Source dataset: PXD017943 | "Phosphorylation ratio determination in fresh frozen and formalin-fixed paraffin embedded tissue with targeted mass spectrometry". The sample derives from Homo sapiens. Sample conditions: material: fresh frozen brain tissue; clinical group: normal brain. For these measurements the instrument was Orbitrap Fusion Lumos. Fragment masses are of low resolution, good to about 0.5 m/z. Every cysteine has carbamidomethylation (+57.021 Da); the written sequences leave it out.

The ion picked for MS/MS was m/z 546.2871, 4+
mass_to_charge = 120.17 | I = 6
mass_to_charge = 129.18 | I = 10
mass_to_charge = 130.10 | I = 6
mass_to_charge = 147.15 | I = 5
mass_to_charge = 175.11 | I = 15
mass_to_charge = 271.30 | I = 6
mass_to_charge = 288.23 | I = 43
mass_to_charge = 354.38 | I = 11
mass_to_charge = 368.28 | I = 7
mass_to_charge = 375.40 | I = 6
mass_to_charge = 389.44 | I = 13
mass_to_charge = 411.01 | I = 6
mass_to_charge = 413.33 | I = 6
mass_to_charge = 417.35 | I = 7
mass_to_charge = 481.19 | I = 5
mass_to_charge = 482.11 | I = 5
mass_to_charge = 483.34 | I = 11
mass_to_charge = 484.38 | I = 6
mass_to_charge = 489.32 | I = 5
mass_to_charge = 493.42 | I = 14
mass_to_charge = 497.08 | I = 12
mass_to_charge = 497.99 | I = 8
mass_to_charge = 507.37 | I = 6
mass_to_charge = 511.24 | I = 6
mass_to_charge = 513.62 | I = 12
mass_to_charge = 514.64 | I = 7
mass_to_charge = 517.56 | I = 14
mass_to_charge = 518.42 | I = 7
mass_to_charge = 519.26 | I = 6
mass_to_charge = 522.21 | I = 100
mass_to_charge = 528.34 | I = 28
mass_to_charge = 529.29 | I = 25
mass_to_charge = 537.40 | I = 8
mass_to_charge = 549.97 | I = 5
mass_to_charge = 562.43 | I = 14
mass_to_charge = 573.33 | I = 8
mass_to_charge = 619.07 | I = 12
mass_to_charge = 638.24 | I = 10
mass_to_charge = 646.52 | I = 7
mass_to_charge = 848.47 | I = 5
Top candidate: none found
Measured neutral mass: 2181.119 Da